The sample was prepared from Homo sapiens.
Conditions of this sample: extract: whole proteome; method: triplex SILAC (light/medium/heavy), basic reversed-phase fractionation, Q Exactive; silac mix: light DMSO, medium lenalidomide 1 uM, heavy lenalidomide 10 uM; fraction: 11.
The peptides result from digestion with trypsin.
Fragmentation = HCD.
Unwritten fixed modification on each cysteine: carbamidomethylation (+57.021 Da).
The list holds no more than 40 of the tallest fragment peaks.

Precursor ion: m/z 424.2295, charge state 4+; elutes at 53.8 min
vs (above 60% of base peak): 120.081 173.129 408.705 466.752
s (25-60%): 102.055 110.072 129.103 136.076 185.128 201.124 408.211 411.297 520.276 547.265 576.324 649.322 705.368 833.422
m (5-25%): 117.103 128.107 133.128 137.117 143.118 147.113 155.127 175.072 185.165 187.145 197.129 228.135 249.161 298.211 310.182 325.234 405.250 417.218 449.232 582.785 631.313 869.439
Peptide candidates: {"KYLDEIVQESWRK": "99%"}
Modified residues: none | Calculated monoisotopic mass: 1692.8835 Da | Matched intensity: 49% | Protein: Trimethylguanosine synthase (TGS1, Q96RS0) | Measured neutral mass: 1692.889 Da
Fragment assignments: 147.113 (y1); 576.324 (y4); 705.368 (y5); 833.422 (y6); 417.218 (y6²⁺); 466.752 (y7²⁺); 405.250 (b3); 520.276 (b4); 649.322 (b5); 129.103 (y1-H2O); 408.211 (y6-H2O²⁺); 408.705 (y6-NH3²⁺); 631.313 (b5-H2O); 228.135 (int VQ); 102.055 (imm(E)); 136.076 (imm(Y))